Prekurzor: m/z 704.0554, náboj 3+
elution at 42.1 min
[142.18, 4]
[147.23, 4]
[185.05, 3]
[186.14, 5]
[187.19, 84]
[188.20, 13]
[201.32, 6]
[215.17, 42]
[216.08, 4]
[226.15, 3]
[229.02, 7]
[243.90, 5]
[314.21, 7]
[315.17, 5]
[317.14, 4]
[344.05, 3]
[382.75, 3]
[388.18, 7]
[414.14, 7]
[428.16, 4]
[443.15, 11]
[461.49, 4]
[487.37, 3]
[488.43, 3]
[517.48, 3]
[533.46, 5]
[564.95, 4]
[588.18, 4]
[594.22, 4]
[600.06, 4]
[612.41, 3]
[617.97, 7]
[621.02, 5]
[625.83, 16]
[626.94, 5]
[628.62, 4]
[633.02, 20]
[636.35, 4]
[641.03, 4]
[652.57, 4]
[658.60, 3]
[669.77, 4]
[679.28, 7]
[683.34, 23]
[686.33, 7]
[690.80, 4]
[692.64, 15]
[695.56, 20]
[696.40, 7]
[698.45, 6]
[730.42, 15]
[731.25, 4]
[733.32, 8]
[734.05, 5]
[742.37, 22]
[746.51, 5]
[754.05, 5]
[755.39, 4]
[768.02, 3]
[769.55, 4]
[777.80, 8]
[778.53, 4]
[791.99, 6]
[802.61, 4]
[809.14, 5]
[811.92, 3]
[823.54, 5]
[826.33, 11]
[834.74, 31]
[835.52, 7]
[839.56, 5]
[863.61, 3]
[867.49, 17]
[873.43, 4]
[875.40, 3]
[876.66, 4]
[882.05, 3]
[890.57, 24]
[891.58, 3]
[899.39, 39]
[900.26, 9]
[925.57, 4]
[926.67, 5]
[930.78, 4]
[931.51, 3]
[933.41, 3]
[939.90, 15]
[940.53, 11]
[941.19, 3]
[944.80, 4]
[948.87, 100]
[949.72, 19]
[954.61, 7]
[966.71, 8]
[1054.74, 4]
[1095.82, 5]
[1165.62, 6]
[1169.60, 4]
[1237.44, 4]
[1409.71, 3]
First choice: TIVENAVNSKDHTTLVAAVK
Est. probability: 99%
Could also be: none
Precursor error: +0.7 ppm | Cleavages seen: 12 of 19 | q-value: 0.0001 | Measured neutral mass: 2109.144 Da | Residues the ladder does not order: T1-I2, N5-A6, N8-K10, D11-H12, T14-L15, A18-V19
Fragment assignments: {"147.23": "y(1)", "187.19": "a(2)", "215.17": "b(2)", "314.21": "b(3)", "317.14": "y(3)", "388.18": "y(4)", "443.15": "b(4)", "487.37": "y(5)", "633.02": "y(18)(3+)", "683.34": "y(13)-H2O(2+) or y(7)-H2O", "692.64": "y(13)(2+)", "742.37": "y(14)(2+)", "802.61": "y(8)", "834.74": "y(16)(2+)", "899.39": "y(17)(2+)", "948.87": "y(18)(2+)", "1054.74": "y(10)", "1409.71": "b(13)"}

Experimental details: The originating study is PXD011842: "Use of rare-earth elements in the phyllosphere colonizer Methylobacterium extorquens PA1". Organism of origin: Methylorubrum extorquens PA1. Recorded for this sample: strain: PA1; material: bacterial cells; setting: in planta (Arabidopsis thaliana phyllosphere). Digestion protease: trypsin. MS instrument: Orbitrap Fusion | fragmentation: HCD. Fragment m/z values are accurate only to about 0.5.